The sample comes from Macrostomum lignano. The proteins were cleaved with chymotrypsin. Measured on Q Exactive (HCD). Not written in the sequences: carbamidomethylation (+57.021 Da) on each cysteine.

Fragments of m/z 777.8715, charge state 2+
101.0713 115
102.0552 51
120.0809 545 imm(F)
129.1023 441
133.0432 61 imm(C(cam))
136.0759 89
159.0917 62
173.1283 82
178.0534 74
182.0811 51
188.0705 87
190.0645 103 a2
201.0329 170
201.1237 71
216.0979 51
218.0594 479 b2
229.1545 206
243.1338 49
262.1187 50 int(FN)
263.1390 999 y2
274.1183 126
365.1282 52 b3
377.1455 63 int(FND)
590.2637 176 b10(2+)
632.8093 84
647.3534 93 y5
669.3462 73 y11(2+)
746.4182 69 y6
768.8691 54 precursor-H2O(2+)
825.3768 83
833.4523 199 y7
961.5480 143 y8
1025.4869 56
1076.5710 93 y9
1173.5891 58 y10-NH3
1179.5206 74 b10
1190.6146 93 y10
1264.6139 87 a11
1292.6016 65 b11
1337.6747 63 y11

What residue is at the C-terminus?
The residue is phenylalanine (F).

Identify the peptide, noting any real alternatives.
GCFNDKSVRDLPF
Posterior probability: 0.99

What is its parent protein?
WSC domain-containing protein (BOX15_Mlig032065g1, A0A267G580), residues 738 to 750; the same sequence is also encoded elsewhere (other genes: 4).

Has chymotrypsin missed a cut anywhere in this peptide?
1; cleavage was missed after F3.

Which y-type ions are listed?
y2, y5, y6, y7, y8, y9, y10 and y11.

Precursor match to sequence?
From the calculated m/z, 777.8721, an error of -0.8 ppm follows.